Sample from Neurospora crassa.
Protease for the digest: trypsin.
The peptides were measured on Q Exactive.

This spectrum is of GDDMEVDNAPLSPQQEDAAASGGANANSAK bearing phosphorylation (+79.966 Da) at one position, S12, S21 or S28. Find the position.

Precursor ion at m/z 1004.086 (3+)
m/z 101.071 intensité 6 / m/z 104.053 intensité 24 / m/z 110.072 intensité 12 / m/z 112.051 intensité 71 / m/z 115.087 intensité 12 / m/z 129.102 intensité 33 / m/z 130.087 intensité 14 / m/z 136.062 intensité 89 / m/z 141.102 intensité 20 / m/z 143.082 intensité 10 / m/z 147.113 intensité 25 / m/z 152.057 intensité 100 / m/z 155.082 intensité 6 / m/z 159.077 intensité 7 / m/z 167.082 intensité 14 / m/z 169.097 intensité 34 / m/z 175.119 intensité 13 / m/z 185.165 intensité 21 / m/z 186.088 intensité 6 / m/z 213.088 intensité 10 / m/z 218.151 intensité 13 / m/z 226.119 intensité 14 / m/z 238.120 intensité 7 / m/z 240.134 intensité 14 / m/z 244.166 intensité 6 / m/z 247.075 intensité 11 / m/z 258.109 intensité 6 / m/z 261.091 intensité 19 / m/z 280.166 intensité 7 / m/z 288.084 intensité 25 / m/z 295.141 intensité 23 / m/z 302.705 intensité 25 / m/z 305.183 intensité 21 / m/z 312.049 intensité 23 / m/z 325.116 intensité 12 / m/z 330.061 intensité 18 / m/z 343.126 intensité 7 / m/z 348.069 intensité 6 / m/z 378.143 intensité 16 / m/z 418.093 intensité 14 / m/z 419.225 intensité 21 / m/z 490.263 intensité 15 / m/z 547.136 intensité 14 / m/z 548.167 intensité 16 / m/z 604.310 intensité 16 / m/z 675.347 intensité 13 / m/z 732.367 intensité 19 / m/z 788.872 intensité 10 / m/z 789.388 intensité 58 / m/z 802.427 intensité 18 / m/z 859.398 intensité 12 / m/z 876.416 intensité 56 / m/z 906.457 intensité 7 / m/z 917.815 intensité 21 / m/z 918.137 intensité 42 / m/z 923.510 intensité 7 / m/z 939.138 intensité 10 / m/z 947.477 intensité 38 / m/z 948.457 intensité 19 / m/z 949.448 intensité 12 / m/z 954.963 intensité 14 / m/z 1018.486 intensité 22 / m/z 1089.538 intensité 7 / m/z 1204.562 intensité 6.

Evidence: y_10+ at 876.416, y_12+ at 1018.486 and y_13+ at 1089.538. Fits S12. Does not fit S21. y_9+ at 789.388, y_10+ at 876.416 and y_12+ at 1018.486 can be explained by S12 but not by S28. The modification is assigned to S12: GDDMEVDNAPLS[Phospho]PQQEDAAASGGANANSAK.

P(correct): 0.99
Peak annotations: 147.113 y_1+ | 218.151 y_2+ | 305.183 y_3+ | 419.225 y_4+ | 490.263 y_5+ | 604.310 y_6+ | 675.347 y_7+ | 732.367 y_8+ | 789.388 y_9+ | 876.416 y_10+ | 1018.486 y_12+ | 1089.538 y_13+ | 1204.562 y_14+ | 288.084 b_3+ | 548.167 b_5+ | 129.102 y_1-H2O+ | 130.087 y_1-NH3+ | 859.398 y_10-NH3+ | 186.088 internal GGA | 258.109 internal DAA | 378.143 internal PLS[Phospho] | 101.071 imm Q | 104.053 imm M